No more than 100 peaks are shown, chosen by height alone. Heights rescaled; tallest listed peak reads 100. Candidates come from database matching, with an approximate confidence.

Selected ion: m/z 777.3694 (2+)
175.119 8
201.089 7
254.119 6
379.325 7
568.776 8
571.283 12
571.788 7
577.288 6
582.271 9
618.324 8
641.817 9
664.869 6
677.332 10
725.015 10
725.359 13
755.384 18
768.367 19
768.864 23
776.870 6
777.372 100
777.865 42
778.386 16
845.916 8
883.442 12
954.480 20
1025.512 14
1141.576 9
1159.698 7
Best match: EAAEQAAQHNSELR
Match confidence: 99%
Modifications: none | Formula: C62H100N22O25 | Bond coverage: 9 of 13 | Protein: GRIP and coiled-coil domain-containing protein 2 (Gcc2, D3ZZL9) | Taxon: Rattus norvegicus | Precursor neutral mass: 1552.724 Da | Order not fixed by the main ion series: E1-A2, N10-L13
Labelled peaks:
777.372	p++
768.864	p-NH3++
954.480	y8+
768.367	p-H2O++
755.384	y6+
1025.512	y9+
883.442	y7+
677.332	y12++
641.817	y11++
175.119	y1+
618.324	y5+
568.776	y10-NH3++
201.089	b2+
254.119	b3-H2O+
577.288	y10++

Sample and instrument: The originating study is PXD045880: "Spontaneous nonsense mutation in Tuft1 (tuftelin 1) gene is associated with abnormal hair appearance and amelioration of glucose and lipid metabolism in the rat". Origin (species): Rattus norvegicus. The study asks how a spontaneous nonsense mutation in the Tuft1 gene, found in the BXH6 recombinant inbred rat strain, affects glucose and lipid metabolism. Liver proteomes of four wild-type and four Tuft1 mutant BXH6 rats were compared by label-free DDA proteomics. Digestion enzyme: trypsin. Mass spectrometer: Orbitrap Exploris 480. Fragmentation method: HCD.